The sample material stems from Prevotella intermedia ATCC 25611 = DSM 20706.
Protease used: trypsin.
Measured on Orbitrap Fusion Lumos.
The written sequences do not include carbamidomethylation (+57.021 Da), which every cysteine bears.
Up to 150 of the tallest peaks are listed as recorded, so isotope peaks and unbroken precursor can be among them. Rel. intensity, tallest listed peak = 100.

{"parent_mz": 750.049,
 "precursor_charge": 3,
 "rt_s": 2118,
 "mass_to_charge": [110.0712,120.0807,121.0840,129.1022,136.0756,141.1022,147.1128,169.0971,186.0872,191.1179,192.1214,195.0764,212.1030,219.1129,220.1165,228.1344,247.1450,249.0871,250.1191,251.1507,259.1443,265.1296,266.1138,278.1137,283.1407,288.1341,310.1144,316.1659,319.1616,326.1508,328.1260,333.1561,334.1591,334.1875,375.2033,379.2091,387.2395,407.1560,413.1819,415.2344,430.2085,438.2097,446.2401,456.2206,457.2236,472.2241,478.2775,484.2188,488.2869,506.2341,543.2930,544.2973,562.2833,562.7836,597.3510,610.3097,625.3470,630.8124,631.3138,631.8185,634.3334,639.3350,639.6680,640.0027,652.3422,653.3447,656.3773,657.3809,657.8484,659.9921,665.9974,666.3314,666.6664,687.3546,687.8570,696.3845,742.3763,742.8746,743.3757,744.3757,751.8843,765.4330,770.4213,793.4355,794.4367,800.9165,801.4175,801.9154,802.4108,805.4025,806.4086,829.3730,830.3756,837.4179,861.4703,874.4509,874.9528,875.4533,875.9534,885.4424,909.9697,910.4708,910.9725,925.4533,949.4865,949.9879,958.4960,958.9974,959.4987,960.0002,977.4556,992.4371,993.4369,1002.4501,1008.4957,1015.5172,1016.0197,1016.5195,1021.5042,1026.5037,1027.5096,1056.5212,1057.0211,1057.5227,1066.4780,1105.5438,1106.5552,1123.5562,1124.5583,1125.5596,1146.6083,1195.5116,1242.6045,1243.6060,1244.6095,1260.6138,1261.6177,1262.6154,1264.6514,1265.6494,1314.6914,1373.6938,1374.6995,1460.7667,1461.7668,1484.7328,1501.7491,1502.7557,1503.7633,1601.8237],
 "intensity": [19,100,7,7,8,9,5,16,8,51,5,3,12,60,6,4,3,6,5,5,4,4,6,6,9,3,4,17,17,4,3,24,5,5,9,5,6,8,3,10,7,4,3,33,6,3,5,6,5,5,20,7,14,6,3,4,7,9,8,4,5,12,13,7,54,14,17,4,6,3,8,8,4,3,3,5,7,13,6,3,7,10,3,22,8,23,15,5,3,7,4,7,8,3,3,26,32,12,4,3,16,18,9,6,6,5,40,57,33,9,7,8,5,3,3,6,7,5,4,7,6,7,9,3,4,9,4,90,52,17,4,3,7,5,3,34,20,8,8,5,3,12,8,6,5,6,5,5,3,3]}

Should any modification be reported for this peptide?
The answer is no.

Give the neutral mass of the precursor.
The expression (m/z − 1.00728) × 3 evaluates to 2247.125 Da.

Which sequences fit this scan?
FANPAFVQIHPTCIPVHGDK 99%

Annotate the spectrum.
147.1128: y1
319.1616: y3
456.2206: y4
652.3422: y6
925.4533: y8
1026.5037: y9
1123.5562: y10
562.2833: y10^2
1260.6138: y11
630.8124: y11^2
1373.6938: y12
687.3546: y12^2
1501.7491: y13
800.9165: y14^2
874.4509: y15^2
909.9697: y16^2
958.4960: y17^2
639.3350: y17^3
1015.5172: y18^2
219.1129: b2
333.1561: b3
430.2085: b4
129.1022: y1-H2O
438.2097: y4-H2O
634.3334: y6-H2O
1008.4957: y9-H2O
1105.5438: y10-H2O
1242.6045: y11-H2O
1484.7328: y13-NH3
742.3763: y13-H2O^2
742.8746: y13-NH3^2
949.4865: y17-H2O^2
413.1819: b4-NH3
484.2188: b5-NH3
191.1179: a2
141.1022: int(PA-CO)
169.0971: int(PA)
186.0872: int(AN)
212.1030: int(NP)
228.1344: int(VQ)
247.1450: int(FV)
251.1507: int(IH)
283.1407: int(ANP)
310.1144: int(HGD)
316.1659: int(PAF)
334.1875: int(PVH)
375.2033: int(FVQ)
379.2091: int(QIH)
415.2344: int(PAFV)
446.2401: int(AFVQ)
472.2241: int(PTCI)
478.2775: int(VQIH)
488.2869: int(FVQI)
506.2341: int(PVHGD)
543.2930: int(PAFVQ)
656.3773: int(PAFVQI)
110.0712: imm H
120.0807: imm F
121.0840: imm F 13C
192.1214: a2 13C
220.1165: b2 13C
334.1591: b3 13C
457.2236: y4 13C
544.2973: int(PAFVQ) 13C
562.7836: y10^2 13C
631.3138: y11^2 13C
631.8185: y11^2 13C2
639.6680: y17^3 13C
640.0027: y17^3 13C2
653.3447: y6 13C
657.3809: int(PAFVQI) 13C
687.8570: y12^2 13C
743.3757: y13-NH3^2 13C
801.4175: y14^2 13C
801.9154: y14^2 13C2
802.4108: y14^2 13C3
874.9528: y15^2 13C
875.4533: y15^2 13C2
875.9534: y15^2 13C3
910.4708: y16^2 13C
910.9725: y16^2 13C2
949.9879: y17-H2O^2 13C
958.9974: y17^2 13C
959.4987: y17^2 13C2
960.0002: y17^2 13C3
1016.0197: y18^2 13C
1016.5195: y18^2 13C2
1027.5096: y9 13C
1106.5552: y10-H2O 13C
1124.5583: y10 13C
1125.5596: y10 13C2
1243.6060: y11-H2O 13C
1244.6095: y11-H2O 13C2
1261.6177: y11 13C
1262.6154: y11 13C2
1374.6995: y12 13C
1502.7557: y13 13C
1503.7633: y13 13C2